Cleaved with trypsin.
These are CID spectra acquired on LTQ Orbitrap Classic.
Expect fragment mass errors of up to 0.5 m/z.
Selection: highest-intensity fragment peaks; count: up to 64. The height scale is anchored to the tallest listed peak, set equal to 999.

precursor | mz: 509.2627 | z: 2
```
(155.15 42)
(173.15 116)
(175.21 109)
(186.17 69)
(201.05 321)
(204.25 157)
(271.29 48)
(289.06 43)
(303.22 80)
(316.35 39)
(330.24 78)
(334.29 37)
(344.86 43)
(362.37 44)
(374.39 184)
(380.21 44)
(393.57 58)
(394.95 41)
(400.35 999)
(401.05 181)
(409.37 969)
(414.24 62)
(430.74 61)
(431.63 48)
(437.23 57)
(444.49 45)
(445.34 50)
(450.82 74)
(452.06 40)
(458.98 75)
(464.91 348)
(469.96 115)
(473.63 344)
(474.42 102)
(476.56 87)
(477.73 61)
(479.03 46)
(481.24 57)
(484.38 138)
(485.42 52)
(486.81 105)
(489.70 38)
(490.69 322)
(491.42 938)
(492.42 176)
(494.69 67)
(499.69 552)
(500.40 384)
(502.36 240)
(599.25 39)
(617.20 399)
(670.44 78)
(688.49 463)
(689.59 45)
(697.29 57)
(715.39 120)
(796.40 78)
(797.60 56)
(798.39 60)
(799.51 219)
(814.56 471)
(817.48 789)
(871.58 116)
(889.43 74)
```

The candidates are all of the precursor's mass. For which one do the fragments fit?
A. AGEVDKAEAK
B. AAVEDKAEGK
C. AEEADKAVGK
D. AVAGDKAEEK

AEEADKAVGK, listed as C. Matching the b and y ions to the spectrum gives 5 for A, 4 for B, 16 for C and 5 for D.

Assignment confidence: 99%
Labelled peaks: a2 173.15 | y2-H2O 186.17 | b2 201.05 | y2 204.25 | y3 303.22 | b3 330.24 | y7^2 344.86 | y4 374.39 | b4 401.05 | y8^2 409.37 | y9^2 473.63 | y5-H2O 484.38 | precursor-H2O^2 500.40 | y5 502.36 | y6 617.20 | y7-H2O 670.44 | y7 688.49 | y7 isotope 689.59 | b7-H2O 697.29 | b7 715.39 | b8-H2O 796.40 | y8-H2O 799.51 | b8 814.56 | y8 817.48 | b9 871.58